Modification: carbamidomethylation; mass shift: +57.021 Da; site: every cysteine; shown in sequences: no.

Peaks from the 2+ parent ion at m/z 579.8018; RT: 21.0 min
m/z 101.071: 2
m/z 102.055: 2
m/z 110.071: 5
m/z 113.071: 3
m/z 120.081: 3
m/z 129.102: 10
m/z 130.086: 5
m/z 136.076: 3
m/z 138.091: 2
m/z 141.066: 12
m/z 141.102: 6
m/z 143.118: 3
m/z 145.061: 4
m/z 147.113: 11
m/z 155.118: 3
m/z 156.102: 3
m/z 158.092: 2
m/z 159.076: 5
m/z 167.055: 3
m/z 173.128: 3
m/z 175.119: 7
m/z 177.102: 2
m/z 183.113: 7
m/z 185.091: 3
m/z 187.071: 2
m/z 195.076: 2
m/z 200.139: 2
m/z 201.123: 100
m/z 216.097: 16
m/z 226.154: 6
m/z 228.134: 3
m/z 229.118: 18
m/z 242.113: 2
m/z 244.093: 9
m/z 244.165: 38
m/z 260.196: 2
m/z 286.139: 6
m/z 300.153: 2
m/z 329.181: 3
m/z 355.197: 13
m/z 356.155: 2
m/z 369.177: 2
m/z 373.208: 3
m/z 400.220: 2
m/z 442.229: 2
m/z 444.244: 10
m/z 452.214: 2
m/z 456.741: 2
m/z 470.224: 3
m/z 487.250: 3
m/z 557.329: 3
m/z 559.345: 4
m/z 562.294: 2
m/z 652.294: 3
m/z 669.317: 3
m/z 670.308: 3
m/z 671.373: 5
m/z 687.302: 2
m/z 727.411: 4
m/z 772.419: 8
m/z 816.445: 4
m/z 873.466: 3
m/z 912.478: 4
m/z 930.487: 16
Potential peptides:
- DLGTTNIAEPK [0.99]
Formula: C49H83N13O19; Monoisotopic mass: 1157.5928 Da; Precursor error: -3.3 ppm; Share of listed intensity explained: 72%; Measured neutral mass: 1157.589 Da; Order not fixed by the main ion series: D1-L2
Peak annotations:
m/z 101.071: 2 [none]
m/z 102.055: 2 [imm E]
m/z 110.071: 5 [none]
m/z 113.071: 3 [none]
m/z 120.081: 3 [none]
m/z 129.102: 10 [y1-H2O]
m/z 130.086: 5 [y1-NH3]
m/z 136.076: 3 [none]
m/z 138.091: 2 [none]
m/z 141.066: 12 [int(GT-H2O)]
m/z 141.102: 6 [none]
m/z 143.118: 3 [none]
m/z 145.061: 4 [none]
m/z 147.113: 11 [y1]
m/z 155.118: 3 [none]
m/z 156.102: 3 [none]
m/z 158.092: 2 [none]
m/z 159.076: 5 [int(GT)]
m/z 167.055: 3 [none]
m/z 173.128: 3 [none]
m/z 175.119: 7 [none]
m/z 177.102: 2 [none]
m/z 183.113: 7 [none]
m/z 185.091: 3 [none]
m/z 187.071: 2 [none]
m/z 195.076: 2 [none]
m/z 200.139: 2 [int(NI-CO)]
m/z 201.123: 100 [a2]
m/z 216.097: 16 [int(TN)]
m/z 226.154: 6 [y2-H2O]
m/z 228.134: 3 [int(NI)]
m/z 229.118: 18 [b2]
m/z 242.113: 2 [none]
m/z 244.093: 9 [none]
m/z 244.165: 38 [y2]
m/z 260.196: 2 [none]
m/z 286.139: 6 [b3]
m/z 300.153: 2 [none]
m/z 329.181: 3 [int(TNI)]
m/z 355.197: 13 [y3-H2O]
m/z 356.155: 2 [none]
m/z 369.177: 2 [b4-H2O]
m/z 373.208: 3 [y3]
m/z 400.220: 2 [int(TNIA)]
m/z 442.229: 2 [none]
m/z 444.244: 10 [y4]
m/z 452.214: 2 [none]
m/z 456.741: 2 [y9-H2O++]
m/z 470.224: 3 [b5-H2O]
m/z 487.250: 3 [none]
m/z 557.329: 3 [y5]
m/z 559.345: 4 [none]
m/z 562.294: 2 [none]
m/z 652.294: 3 [none]
m/z 669.317: 3 [none]
m/z 670.308: 3 [none]
m/z 671.373: 5 [y6]
m/z 687.302: 2 [none]
m/z 727.411: 4 [none]
m/z 772.419: 8 [y7]
m/z 816.445: 4 [none]
m/z 873.466: 3 [y8]
m/z 912.478: 4 [y9-H2O]
m/z 930.487: 16 [y9]

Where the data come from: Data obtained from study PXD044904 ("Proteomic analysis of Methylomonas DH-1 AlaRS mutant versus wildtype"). Material from Methylomonas sp. was analysed. The digesting enzyme was trypsin. Spectra were recorded on Q Exactive Plus using HCD fragmentation.